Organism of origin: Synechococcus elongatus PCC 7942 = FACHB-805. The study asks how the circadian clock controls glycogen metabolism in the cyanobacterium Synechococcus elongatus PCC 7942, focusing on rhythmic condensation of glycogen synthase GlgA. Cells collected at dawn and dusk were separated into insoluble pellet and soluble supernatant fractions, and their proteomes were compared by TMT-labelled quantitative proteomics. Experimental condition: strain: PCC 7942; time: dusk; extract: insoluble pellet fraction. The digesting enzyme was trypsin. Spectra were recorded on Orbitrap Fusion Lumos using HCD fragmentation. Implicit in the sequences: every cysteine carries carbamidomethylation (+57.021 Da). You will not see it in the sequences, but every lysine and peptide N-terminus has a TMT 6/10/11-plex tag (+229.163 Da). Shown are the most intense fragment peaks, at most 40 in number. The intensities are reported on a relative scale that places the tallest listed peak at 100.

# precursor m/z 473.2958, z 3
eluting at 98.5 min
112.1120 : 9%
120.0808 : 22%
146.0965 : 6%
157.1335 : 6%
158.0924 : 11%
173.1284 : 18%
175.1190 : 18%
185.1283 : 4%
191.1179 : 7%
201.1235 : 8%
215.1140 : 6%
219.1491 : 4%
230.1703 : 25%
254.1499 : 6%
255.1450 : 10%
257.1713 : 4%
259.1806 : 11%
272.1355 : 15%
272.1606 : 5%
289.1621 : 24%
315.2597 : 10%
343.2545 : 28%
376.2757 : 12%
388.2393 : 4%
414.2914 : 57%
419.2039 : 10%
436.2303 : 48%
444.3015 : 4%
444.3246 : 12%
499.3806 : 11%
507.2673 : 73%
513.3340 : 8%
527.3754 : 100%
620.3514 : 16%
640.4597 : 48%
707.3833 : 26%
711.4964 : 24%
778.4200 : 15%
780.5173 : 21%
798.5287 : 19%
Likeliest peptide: IAILASLAFGGR (prob. 0.99)
Modified residues: only the fixed ones
Elemental formula: C63[13C]4H113N16[15N]O16
Calculated monoisotopic mass: 1416.8656 Da
Error: -0.0 ppm
Matched intensity: 88%
Backbone bonds with an ion: 10 of 11
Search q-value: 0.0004
Observed mass: 1416.866 Da
Ions assigned: {"120.08": "imm. F", "157.13": "internal AI-CO", "158.09": "y1-NH3+", "173.13": "internal SL-CO", "175.12": "y1+", "185.13": "internal AI", "201.12": "internal SL", "215.11": "y2-NH3+", "230.17": "tag ion", "254.15": "internal LAS-H2O", "272.14": "y3-NH3+", "272.16": "internal LAS", "289.16": "y3+", "315.26": "a1+", "343.25": "b1+", "414.29": "b2+", "419.20": "y4-NH3+", "436.23": "y4+", "499.38": "a3+", "507.27": "y5+", "527.38": "b3+", "620.35": "y6+", "640.46": "b4+", "707.38": "y7+", "711.50": "b5+", "778.42": "y8+", "780.52": "b6-H2O+", "798.53": "b6+"}